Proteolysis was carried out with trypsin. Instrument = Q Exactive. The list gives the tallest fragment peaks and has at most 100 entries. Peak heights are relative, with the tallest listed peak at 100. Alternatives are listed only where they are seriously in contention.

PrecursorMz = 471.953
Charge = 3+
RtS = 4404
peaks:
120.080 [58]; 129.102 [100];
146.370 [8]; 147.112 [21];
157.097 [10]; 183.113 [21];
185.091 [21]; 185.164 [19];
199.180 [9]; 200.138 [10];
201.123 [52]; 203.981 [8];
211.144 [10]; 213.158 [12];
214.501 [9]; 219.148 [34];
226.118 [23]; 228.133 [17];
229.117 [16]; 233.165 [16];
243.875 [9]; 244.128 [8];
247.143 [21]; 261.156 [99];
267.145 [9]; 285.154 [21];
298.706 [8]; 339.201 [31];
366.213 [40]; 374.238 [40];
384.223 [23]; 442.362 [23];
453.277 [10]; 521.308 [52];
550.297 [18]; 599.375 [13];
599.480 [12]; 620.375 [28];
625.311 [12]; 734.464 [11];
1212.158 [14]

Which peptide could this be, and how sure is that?
QVGVPSIIVFLNK (99%)

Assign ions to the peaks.
129.10	y1-18
261.16	y2
120.08	F immonium
201.12	internal SI
521.31	y4
366.21	b4-18
374.24	y3
219.15	internal VF-28
620.38	y5
384.22	b4
183.11	internal SI-18
247.14	internal VF
285.15	b3
185.09	internal PS
147.11	y1
185.16	internal IV-28
550.30	b6-18
228.13	b2
213.16	internal IV
200.14	a2
157.10	internal VG
267.15	b3-18
244.13	y2-17

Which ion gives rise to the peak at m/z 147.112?
m/z 147.112, ion y1, the last residue (K), charge 1+.

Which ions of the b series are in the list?
b2, b3 and b4.